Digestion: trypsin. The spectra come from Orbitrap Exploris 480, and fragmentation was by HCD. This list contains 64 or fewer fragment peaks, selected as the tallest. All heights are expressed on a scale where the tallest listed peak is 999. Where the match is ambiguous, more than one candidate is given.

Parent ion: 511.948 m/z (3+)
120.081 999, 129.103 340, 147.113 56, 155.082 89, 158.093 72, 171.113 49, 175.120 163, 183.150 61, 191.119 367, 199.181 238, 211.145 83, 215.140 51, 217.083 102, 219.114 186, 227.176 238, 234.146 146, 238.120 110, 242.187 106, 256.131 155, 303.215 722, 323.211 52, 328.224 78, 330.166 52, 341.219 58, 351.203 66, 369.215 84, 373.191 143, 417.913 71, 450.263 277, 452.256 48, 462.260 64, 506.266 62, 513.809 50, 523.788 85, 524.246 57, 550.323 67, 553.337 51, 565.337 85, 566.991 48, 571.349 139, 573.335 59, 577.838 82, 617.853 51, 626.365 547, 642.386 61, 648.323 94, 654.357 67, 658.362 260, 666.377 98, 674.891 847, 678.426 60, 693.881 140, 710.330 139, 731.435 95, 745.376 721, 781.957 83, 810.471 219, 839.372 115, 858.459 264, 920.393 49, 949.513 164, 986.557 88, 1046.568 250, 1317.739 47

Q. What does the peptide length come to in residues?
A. It has 14 residues.

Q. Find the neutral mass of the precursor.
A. 1532.822 Da, calculated as (m/z − 1.00728) × 3.

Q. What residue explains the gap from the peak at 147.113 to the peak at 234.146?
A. Between the peaks lies a gap of 87.033, matching serine (S), for which the residue mass is 87.032.

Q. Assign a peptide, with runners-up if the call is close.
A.
- FASELKLPGEVESK | secure

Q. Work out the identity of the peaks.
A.
imm(F): 120.081
y1-H2O: 129.103
y1: 147.113
a2: 191.119
b2: 219.114
y2: 234.146
SEL internal: 330.166
y7(2+): 373.191
y4: 462.260
prec-NH3(3+): 506.266
y10(2+): 550.323
y6: 648.323
y12(2+): 658.362
y13(2+): 693.881
y7: 745.376
y8: 858.459
y9: 986.557

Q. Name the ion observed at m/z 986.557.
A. m/z 986.557 is labelled y9, which refers to the last 9 residues (KLPGEVESK), charge 1+.

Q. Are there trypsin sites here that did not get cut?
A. Number missed: 1, directly after K6.